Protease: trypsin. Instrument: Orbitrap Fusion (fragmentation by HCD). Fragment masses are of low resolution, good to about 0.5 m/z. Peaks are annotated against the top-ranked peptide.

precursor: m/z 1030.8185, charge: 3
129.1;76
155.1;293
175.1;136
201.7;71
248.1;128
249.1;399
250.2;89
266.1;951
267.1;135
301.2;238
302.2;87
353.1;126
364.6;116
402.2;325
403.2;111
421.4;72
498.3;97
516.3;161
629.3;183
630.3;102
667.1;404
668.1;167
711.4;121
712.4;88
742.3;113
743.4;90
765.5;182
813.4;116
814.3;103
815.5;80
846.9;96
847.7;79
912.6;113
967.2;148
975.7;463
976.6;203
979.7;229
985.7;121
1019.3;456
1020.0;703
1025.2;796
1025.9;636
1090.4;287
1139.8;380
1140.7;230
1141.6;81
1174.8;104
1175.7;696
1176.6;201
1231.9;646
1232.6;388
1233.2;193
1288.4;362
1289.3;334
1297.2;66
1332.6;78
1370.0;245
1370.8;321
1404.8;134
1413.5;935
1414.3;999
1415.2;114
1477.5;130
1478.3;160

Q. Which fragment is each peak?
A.
m/z 175.1: y1
m/z 201.7: y3²⁺
m/z 248.1: b2-H2O
m/z 249.1: b2-NH3
m/z 266.1: b2
m/z 353.1: b3
m/z 402.2: y3
m/z 403.2: y3 M+1
m/z 421.4: y7²⁺
m/z 498.3: b4-H2O
m/z 516.3: b4
m/z 629.3: b5
m/z 667.1: y11²⁺
m/z 711.4: y6-NH3
m/z 742.3: b6
m/z 813.4: b7
m/z 846.9: y15²⁺
m/z 912.6: b8
m/z 975.7: y17²⁺
m/z 1025.2: precursor-H2O³⁺
m/z 1090.4: y19²⁺
m/z 1139.8: y20²⁺
m/z 1231.9: y22²⁺ or y10
m/z 1288.4: y23²⁺
m/z 1332.6: y11
m/z 1370.0: y24²⁺
m/z 1413.5: y25²⁺
m/z 1477.5: y26²⁺

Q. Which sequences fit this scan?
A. HQSYILAVNDQETGSDTTCWLPNDARR
Certainty: secure, 99%